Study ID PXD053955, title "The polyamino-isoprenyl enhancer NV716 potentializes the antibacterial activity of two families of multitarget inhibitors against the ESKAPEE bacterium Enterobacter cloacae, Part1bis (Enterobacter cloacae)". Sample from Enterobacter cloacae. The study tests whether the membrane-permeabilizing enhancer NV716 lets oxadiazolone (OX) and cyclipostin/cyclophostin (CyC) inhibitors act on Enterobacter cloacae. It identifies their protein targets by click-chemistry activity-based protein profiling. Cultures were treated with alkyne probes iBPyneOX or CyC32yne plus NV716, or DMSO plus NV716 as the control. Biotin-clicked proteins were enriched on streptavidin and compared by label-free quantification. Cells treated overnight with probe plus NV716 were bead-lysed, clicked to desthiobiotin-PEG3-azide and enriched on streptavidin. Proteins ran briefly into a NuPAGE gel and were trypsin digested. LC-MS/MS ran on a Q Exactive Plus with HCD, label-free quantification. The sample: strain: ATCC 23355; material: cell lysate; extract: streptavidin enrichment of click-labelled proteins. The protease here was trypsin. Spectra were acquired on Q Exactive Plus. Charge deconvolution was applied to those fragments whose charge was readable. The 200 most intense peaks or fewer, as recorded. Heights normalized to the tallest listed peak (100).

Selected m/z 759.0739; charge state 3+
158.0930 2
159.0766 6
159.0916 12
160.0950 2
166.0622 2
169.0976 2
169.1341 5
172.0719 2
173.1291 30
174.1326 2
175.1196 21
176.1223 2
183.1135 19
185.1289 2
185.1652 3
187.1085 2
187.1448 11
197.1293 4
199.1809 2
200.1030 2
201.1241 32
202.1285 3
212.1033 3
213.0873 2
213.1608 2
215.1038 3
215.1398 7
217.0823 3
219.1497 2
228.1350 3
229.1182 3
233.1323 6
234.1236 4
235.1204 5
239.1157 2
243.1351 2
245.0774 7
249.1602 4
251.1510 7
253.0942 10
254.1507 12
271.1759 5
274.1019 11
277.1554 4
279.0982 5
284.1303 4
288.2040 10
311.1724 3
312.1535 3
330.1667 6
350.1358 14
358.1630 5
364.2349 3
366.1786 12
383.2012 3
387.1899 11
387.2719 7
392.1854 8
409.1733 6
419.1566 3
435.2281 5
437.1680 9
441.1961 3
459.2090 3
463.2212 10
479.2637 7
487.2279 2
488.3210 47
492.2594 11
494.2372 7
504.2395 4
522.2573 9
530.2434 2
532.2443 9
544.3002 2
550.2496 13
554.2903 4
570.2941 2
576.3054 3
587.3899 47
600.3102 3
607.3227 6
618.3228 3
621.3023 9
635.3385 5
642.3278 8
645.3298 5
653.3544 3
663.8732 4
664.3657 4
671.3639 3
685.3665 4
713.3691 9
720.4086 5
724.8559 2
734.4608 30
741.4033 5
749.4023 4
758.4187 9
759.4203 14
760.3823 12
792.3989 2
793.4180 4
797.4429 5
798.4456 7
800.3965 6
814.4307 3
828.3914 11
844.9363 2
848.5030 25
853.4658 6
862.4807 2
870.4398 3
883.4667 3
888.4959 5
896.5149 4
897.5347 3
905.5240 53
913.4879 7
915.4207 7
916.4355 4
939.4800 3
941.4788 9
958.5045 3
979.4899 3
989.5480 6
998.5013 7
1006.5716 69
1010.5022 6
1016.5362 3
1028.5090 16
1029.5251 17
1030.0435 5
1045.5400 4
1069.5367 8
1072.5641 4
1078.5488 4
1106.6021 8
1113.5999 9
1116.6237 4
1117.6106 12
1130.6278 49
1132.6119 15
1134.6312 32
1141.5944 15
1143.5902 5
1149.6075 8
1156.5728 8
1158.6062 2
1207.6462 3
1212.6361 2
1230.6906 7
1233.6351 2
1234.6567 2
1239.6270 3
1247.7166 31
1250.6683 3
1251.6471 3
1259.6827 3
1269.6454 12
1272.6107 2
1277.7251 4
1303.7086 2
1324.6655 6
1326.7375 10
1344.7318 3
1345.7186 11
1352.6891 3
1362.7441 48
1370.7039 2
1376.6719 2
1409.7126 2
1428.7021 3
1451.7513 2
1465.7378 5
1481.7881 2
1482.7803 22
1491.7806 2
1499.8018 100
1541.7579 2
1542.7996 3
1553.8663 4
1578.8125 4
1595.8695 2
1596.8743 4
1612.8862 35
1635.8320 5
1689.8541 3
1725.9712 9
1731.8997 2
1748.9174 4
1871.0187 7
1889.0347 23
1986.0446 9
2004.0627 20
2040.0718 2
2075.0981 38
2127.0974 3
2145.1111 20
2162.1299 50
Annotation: 175.1196 = y1 +R; 288.2040 = y2 +L; 387.2719 = y3 +V; 488.3210 = y4 +T; 587.3899 = y5 +V; 734.4608 = y6 +F; 848.5030 = y7 +N; 905.5240 = y8 +G; 1006.5716 = y9 +T; 1134.6312 = y10 +Q; 1247.7166 = y11 +L; 1362.7441 = y12 +D; 1499.8018 = y13 +H; 1612.8862 = y14 +I; 1725.9712 = y15 +I; 1889.0347 = y16 +Y; 2004.0627 = y17 +D; 2075.0981 = y18 +A; 2162.1299 = y19 +S; 201.1241 = b2 +LS; 387.1899 = b4 +AD; 550.2496 = b5 +Y; 913.4879 = b8 +IIH; 1028.5090 = b9 +D; 1141.5944 = b10 +L; 1269.6454 = b11 +Q; 1370.7039 = b12 +T; 1541.7579 = b14 +GN; 158.0930 = y1-NH3; 271.1759 = y2-NH3; 888.4959 = y8-NH3; 989.5480 = y9-NH3; 1116.6237 = y10-H2O; 1117.6106 = y10-NH3; 1230.6906 = y11-NH3; 1344.7318 = y12-H2O; 1345.7186 = y12-NH3; 1481.7881 = y13-H2O; 1482.7803 = y13-NH3; 741.4033 = y13-H2O 2+; 1595.8695 = y14-NH3; 1871.0187 = y16-H2O; 1986.0446 = y17-H2O; 2145.1111 = y19-NH3; 1072.5641 = y19-H2O 2+; 183.1135 = b2-H2O; 254.1507 = b3-H2O; 532.2443 = b5-H2O; 645.3298 = b6-H2O; 1010.5022 = b9-H2O; 1251.6471 = b11-H2O; 1352.6891 = b12-H2O; 1409.7126 = b13-H2O; 173.1291 = a2; 522.2573 = a5; 1113.5999 = a10; 159.0766 = int(SA); 172.0719 = int(GN); 185.1652 = int(VL-CO); 213.1608 = int(VL); 229.1182 = int(DL); 249.1602 = int(YI-CO); 251.1510 = int(IH); 253.0942 = int(HD); 274.1019 = int(SAD); 277.1554 = int(YI); 279.0982 = int(DY); 350.1358 = int(ADY); 364.2349 = int(IIH); 366.1786 = int(IHD); 392.1854 = int(DYI); 437.1680 = int(SADY); 463.2212 = int(ADYI); 479.2637 = int(IIHD); 494.2372 = int(HDLQ); 174.1326 = a2 13C; 176.1223 = y1 13C; 202.1285 = b2 13C
Likeliest peptide: LSADYIIHDLQTGNFVTVLR (confidence 99%)
PTMs: none
Elemental formula: C103H163N27O31
Theoretical neutral mass: 2274.2008 Da
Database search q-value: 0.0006
Observed mass: 2274.200 Da
Residues whose order the peaks leave open: none